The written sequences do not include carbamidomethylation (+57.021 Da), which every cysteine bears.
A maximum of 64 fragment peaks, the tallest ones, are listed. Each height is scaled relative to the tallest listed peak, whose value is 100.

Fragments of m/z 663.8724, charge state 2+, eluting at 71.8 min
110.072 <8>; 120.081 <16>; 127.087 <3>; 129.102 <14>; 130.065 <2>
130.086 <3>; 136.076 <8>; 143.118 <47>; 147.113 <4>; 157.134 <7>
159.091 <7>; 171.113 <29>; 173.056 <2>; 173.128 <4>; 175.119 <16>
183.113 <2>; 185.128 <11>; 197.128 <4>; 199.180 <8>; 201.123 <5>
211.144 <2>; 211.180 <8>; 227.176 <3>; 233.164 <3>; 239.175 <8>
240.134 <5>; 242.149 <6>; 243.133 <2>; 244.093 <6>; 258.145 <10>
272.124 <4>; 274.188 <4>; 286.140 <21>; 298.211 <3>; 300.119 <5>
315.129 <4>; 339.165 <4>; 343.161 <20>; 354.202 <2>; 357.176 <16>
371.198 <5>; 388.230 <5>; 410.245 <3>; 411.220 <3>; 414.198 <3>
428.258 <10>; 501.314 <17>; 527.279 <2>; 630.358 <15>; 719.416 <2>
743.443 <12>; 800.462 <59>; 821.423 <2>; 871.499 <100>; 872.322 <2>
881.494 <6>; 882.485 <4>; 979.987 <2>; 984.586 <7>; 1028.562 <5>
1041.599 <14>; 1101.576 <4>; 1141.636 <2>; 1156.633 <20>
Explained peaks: 175.119 y1; 274.188 y2; 388.230 y3; 501.314 y4; 630.358 y5; 743.443 y6; 800.462 y7; 871.499 y8; 984.586 y9; 1041.599 y10; 1156.633 y11; 171.113 b2; 286.140 b3; 343.161 b4; 527.279 b6; 143.118 a2; 258.145 a3; 157.134 IA-CO internal; 173.056 DG internal; 185.128 IA internal; 242.149 GIA internal; 243.133 LE internal; 272.124 VDG internal; 339.165 EIN-H2O internal; 357.176 EIN internal
Top candidate: AVDGIAGLEINVR
Chance of being right: 0.99
Formula: C57H99N17O19
Calculated monoisotopic mass: 1325.7303 Da
Error: -0.1 ppm
Intensity explained: 70%
Bond coverage: 11 of 12
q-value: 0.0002
Protein match: Macroglobulin domain-containing protein (DPMN_128610, A0A9D4JVX0)
Organism: Dreissena polymorpha
Order not fixed by the main ion series: A1-V2

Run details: The sample analysed here came from Dreissena polymorpha. Cleaved with trypsin. Measurements were performed with Q Exactive HF as the instrument.